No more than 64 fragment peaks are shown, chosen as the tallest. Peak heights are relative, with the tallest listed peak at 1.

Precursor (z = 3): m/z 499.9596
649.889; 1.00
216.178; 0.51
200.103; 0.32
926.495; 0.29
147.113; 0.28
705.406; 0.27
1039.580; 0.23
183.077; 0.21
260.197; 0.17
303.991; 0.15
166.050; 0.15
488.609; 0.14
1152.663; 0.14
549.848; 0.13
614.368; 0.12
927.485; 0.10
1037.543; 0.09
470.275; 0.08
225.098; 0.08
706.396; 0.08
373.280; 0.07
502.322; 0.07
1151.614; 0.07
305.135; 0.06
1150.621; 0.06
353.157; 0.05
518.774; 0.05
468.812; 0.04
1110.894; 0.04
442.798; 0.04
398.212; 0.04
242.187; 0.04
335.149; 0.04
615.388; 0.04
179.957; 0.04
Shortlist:
  AQAEVDRLLEILK (0.99)
PTMs: none; Formula: C66H116N18O21; Calculated monoisotopic mass: 1496.8562 Da; Error: +0.5 ppm; Share of listed intensity explained: 52%; Precursor neutral mass: 1496.857 Da
Annotated peaks: 147.113 = y1+ | 183.077 = b2-NH3+ | 200.103 = b2+ | 242.187 = y2-H2O+ | 260.197 = y2+ | 373.280 = y3+ | 442.798 = y7++ | 502.322 = y4+ | 549.848 = y9++ | 614.368 = y10++ | 649.889 = y11++ | 705.406 = y12-NH3++

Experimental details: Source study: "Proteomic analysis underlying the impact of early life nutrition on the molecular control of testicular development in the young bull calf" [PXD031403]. Species: Bos taurus. Recorded for this sample: material: testes parenchyma. Cleaved with trypsin. Precursors were fragmented using HCD; instrument: Q Exactive.